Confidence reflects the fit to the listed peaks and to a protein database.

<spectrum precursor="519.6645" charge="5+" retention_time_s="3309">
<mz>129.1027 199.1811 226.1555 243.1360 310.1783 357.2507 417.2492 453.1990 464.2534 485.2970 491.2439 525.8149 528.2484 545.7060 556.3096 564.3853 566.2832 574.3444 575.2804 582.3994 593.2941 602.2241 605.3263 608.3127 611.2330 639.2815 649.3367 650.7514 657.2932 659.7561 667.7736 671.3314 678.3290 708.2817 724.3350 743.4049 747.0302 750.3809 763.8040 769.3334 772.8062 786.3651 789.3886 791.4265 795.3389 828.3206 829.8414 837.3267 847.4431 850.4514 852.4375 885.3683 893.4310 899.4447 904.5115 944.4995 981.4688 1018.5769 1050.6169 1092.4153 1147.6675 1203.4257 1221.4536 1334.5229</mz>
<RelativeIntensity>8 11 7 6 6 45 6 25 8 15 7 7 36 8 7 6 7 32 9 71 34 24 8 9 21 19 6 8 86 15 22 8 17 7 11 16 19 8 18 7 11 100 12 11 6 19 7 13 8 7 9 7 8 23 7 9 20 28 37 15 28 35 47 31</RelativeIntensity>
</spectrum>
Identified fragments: 357.2507 is y3 +PLK, 582.3994 is y5 +PK, 1050.6169 is y9, 525.8149 is y9++, 1147.6675 is y10 +P, 574.3444 is y10++, 747.0302 is y18+++, 129.1027 is y1-H2O, 199.1811 is a2, 453.1990 is internal-PPEE, 566.2832 is internal-PPEEI
Peptide candidates:
1) IIEYC[Carbamidomethyl]EHHHNNPPEEIPKPLK (confidence 0.90)
Chemical formula: C116H176N32O34S | Error: +4.4 ppm | Bond coverage: 5 of 20 | Source protein: Putative suppressor of kinetochore protein 1 (BN1205_040610, A0A0F7UNE6) | Residues: 62-82 | Taxon: Toxoplasma gondii | Precursor neutral mass: 2593.286 Da | Order not fixed by the main ion series: I1-E3, Y4-N11, P13-I16, P17-K18, P19-K21
Further peaks fit a co-eluting peptide: NKIEADDIEAM[Oxidation]YK [z=3] - 310.1783 is y2, 528.2484 is y4, 556.3096 is b5, 657.2932 is y5, 786.3651 is b7, 899.4447 is b8

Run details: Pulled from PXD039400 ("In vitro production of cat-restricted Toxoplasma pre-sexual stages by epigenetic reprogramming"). The study covers Homo sapiens and Toxoplasma gondii RH. The sample: strain: RH AP2XII-1 mAID / AP2XI-2 mAID; material: infected human foreskin fibroblast cells; genotype: AP2XII-1 and AP2XI-2 conditional double knockdown (auxin-inducible degron); treatment: indole-3-acetic acid (AP2 depletion); time: 48 h; medium: DMEM with 10% fetal bovine serum. Proteolytic enzyme: trypsin. Instrument: Q Exactive HF.